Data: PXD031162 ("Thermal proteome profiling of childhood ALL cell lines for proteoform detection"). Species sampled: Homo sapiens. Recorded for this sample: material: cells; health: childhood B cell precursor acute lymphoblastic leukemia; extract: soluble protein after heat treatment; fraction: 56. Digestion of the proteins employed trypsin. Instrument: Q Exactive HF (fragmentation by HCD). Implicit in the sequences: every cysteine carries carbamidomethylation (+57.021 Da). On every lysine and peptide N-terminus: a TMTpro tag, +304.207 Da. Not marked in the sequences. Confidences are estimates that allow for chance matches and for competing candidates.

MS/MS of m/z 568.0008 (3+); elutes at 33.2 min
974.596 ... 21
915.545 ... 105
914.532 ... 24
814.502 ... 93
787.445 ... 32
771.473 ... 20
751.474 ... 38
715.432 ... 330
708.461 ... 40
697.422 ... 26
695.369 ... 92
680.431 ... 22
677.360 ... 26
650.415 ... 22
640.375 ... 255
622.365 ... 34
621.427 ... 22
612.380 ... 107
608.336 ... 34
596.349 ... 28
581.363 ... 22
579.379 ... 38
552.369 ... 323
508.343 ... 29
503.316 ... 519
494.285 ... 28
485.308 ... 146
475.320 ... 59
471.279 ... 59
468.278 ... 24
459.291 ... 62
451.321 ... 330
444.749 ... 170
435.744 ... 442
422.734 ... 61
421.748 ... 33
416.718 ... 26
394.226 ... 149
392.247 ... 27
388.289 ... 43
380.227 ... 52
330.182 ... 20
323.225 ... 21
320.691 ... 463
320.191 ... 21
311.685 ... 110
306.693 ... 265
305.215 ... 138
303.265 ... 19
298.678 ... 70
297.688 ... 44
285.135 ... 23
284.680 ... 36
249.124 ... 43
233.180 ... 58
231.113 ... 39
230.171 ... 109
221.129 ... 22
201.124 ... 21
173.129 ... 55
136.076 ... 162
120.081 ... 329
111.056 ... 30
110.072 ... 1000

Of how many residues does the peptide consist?
A total of 9 residues.

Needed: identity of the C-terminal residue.
Lysine, symbol K.

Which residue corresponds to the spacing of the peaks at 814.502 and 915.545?
For a gap of 101.043, the match is threonine (T), with residue mass 101.048.

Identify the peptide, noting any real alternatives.
PTHFTVYTK
Match confidence: 99%

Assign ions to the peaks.
110.072: Imm-H, 120.081: Imm-F, 136.076: Imm-Y, 173.129: internal-TV-CO, 201.124: internal-TV, 221.129: internal-FT-CO, 231.113: internal-FT-H2O, 249.124: internal-FT, 285.135: internal-HF, 305.215: tag ion, 311.685: b3-H2O 2+, 320.691: b3 2+, 394.226: b4 2+, 435.744: b5-H2O 2+, 444.749: b5 2+, 451.321: y1, 475.320: a2, 485.308: b2-H2O, 494.285: b6 2+, 503.316: b2, 552.369: y2, 612.380: a3, 622.365: b3-H2O, 640.375: b3, 697.422: y3-H2O, 715.432: y3, 787.445: b4, 814.502: y4, 915.545: y5